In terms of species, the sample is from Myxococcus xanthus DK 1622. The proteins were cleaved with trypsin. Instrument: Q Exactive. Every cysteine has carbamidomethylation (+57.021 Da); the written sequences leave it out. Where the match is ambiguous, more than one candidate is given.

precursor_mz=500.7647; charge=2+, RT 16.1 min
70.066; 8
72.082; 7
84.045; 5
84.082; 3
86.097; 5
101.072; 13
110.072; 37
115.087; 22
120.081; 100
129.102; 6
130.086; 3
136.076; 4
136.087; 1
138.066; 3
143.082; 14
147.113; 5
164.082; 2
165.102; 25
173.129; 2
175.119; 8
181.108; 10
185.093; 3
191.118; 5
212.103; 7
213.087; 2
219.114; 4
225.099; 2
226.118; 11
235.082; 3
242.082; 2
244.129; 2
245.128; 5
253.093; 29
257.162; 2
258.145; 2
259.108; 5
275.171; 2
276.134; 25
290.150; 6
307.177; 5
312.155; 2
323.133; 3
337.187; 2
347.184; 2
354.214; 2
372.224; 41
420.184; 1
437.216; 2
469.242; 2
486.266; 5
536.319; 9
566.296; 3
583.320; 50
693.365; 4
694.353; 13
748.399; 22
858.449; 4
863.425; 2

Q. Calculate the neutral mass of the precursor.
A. It is 999.515 Da, since (m/z − 1.00728) × 2 gives that value.

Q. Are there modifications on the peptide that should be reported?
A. Modifications to report: none.

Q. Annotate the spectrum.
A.
147.113,y_1
275.171,y_2
372.224,y_3
486.266,y_4
583.320,y_5
858.449,y_7
143.082,b_2
290.150,b_3
129.102,y_1-H2O
130.086,y_1-NH3
257.162,y_2-H2O
258.145,y_2-NH3
354.214,y_3-H2O
469.242,y_4-NH3
566.296,y_5-NH3
694.353,y_6-NH3
115.087,a_2
191.118,int. AF-CO
212.103,int. PN
219.114,int. AF
226.118,int. QP
276.134,int. FQ
437.216,int. QPNP
70.066,imm. P
84.045,imm. Q-NH3
84.082,imm. K-NH3
101.072,imm. Q
120.081,imm. F

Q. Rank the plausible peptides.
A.
1) AAFQPNPQK | firm

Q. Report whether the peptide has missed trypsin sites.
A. No missed sites.

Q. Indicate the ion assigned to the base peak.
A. Ion imm. F is the peak at m/z 120.081: the immonium ion of phenylalanine.

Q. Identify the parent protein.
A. Lipoprotein (MXAN_6185, Q1CZ57), residues 150 to 158.